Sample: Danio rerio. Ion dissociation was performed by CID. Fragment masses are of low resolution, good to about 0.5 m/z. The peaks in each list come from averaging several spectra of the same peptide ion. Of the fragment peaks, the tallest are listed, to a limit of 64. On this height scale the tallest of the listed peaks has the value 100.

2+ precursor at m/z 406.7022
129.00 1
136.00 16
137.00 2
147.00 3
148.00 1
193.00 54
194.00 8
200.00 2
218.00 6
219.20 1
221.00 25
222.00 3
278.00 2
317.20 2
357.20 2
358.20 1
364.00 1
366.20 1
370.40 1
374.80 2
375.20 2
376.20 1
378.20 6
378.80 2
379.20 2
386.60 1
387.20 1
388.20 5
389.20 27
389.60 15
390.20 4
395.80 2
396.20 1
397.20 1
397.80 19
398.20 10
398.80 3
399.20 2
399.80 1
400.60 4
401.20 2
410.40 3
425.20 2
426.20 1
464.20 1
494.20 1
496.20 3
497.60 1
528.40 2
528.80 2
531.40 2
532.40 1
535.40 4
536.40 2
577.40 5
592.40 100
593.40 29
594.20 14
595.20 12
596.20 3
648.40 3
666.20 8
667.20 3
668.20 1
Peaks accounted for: immonium Y 136.00, y1 147.00, a2 193.00, y2 218.00, b2 221.00, y3 317.20, y7²⁺ 378.20, y4 388.20, precursor-H2O²⁺ 397.80, b4 425.20, b5 496.20, y5 535.40, y5+i 536.40, y6 592.40, y6+i 593.40, b7 666.20, b7+i 667.20
Best match: GYGM(ox)AVAK
Confidence in the match: confident
Competing matches: none found
PTMs: oxidation on M4
Theoretical neutral mass: 811.3898 Da
Stretches of unproven order: none